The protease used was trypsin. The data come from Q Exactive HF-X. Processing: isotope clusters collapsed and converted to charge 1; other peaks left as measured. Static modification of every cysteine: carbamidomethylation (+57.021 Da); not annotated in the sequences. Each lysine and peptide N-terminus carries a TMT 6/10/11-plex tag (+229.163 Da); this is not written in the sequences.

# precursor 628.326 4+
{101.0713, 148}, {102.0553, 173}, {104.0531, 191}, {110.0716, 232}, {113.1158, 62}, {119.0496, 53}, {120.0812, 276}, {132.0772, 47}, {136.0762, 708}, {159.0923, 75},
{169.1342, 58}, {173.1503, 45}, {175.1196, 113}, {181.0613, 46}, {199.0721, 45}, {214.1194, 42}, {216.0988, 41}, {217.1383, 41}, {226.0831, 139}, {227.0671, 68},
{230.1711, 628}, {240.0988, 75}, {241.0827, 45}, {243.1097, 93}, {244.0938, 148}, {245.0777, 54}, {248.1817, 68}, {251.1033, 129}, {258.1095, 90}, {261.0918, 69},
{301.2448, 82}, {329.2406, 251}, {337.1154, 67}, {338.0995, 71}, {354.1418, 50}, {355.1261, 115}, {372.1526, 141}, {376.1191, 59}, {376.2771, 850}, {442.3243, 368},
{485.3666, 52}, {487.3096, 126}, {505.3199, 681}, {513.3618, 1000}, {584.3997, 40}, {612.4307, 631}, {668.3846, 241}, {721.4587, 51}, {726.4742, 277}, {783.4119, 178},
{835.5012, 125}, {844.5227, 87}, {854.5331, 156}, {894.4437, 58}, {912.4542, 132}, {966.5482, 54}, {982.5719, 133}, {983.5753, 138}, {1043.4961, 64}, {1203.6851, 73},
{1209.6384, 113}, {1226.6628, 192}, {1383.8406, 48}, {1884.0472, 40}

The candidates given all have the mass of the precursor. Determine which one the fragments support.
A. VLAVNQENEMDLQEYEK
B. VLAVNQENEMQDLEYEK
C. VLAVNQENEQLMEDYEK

The answer is VLAVNQENEQLMEDYEK, option C.

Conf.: 0.99
What each peak is:
101.0713: Q immonium
102.0553: E immonium
104.0531: M immonium
136.0762: Y immonium
214.1194: int VN
216.0988: int EN-CO
226.0831: int EN-H2O
227.0671: int ED-H2O
230.1711: tag ion
240.0988: int QE-H2O
243.1097: int NQ
244.0938: int EN
245.0777: int ED
258.1095: int QE
261.0918: int ME
301.2448: a1
329.2406: b1
354.1418: int NQE-H2O
372.1526: int NQE
376.1191: int MED
376.2771: y1
442.3243: b2
485.3666: a3
487.3096: y2-H2O
505.3199: y2
513.3618: b3
612.4307: b4
668.3846: y3
726.4742: b5
783.4119: y4
854.5331: b6
894.4437: y5-H2O
912.4542: y5
966.5482: b7-NH3
983.5753: b7
1043.4961: y6
1209.6384: b9-NH3
1226.6628: b9